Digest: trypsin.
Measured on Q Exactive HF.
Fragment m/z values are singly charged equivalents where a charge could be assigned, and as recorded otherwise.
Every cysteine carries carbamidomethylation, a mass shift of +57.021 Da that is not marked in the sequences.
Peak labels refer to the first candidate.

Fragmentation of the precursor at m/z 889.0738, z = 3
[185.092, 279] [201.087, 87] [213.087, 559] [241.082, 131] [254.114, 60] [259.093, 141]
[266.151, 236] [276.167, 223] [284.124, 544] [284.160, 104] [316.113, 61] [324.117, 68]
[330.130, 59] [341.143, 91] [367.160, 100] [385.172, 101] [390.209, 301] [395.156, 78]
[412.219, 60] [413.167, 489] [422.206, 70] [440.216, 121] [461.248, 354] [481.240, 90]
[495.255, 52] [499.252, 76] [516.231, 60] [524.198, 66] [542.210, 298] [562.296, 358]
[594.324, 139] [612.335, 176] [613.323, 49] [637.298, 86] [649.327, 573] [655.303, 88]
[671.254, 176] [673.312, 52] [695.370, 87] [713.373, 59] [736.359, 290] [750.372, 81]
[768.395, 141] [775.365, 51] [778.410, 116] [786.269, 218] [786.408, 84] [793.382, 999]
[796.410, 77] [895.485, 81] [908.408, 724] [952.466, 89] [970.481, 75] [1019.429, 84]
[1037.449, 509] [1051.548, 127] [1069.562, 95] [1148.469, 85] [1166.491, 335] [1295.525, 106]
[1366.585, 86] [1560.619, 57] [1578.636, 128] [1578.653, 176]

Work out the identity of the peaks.
- int SP, 185.092
- int AE, 201.087
- int PD, 213.087
- int EE-H2O, 241.082
- b3-H2O, 254.114
- int EE, 259.093
- int PSV-H2O, 266.151
- y2, 276.167
- int PDA, 284.124
- int PSV, 284.160
- int DAE, 316.113
- int AEE, 330.130
- b4-H2O, 341.143
- y3, 390.209
- int PDAE, 413.167
- b5-H2O, 440.216
- y4, 461.248
- int PSVGSA, 499.252
- int PDAEE, 542.210
- y5, 562.296
- y6, 649.327
- b8-H2O, 655.303
- int PDAEEE, 671.254
- b8, 673.312
- y7, 736.359
- b9-H2O, 768.395
- y8-H2O, 775.365
- b9, 786.408
- y8, 793.382
- y9, 908.408
- b11-H2O, 970.481
- y10, 1037.449
- b12-H2O, 1069.562
- y11, 1166.491
- y12, 1295.525
- y13, 1366.585
- y15, 1578.653

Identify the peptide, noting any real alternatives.
SSPSVGSALTTVPDAEEEDGSSTANTR
Match probability: 0.99

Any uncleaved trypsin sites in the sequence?
The peptide contains none.